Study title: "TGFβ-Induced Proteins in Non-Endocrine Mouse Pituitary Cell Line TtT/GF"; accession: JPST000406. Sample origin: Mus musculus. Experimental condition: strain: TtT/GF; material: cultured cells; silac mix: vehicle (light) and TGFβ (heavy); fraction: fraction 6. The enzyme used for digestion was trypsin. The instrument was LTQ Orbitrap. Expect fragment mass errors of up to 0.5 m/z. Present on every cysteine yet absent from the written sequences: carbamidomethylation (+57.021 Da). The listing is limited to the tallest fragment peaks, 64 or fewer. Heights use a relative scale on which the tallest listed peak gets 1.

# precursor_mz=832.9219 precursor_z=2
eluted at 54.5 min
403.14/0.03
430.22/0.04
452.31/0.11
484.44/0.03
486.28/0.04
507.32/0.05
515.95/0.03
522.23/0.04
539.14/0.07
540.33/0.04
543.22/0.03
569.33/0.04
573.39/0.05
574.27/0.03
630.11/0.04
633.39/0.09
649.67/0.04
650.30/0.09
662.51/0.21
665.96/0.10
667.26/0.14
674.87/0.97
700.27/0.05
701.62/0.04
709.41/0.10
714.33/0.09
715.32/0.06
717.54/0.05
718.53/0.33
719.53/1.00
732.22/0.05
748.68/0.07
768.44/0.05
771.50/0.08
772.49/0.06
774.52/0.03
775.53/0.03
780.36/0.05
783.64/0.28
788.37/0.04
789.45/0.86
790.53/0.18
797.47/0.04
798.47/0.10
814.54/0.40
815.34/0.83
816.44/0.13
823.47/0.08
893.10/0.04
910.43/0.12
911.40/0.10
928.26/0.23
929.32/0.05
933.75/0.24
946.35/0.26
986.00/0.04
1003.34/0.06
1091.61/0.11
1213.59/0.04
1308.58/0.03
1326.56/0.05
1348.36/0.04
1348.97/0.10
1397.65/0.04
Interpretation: NDSPCGTTIGPILASR(+6)
Confidence in the match: firm, 99%
Lower-ranked matches: none
Modifications: a heavy SILAC label on R16 | Mass error: -0.2 ppm | Explained intensity: 56% | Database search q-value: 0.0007 | Order not shown by the fragments: N1-D2, P4-C5, G6-T7, T8-I9, P11-I12, S15-R16
Interpreted peaks:
452.31 y4
662.51 y6
719.53 y7
933.75 y9
1091.61 y11
1348.97 y13
674.87 y13++
718.53 y14++
732.22 b7
946.35 b9
1003.34 b10
1213.59 b12
1326.56 b13
1397.65 b14
701.62 y7-H2O
665.96 y13-H2O++
709.41 y14-H2O++
714.33 b7-H2O
815.34 b8-H2O
928.26 b9-H2O
1308.58 b13-H2O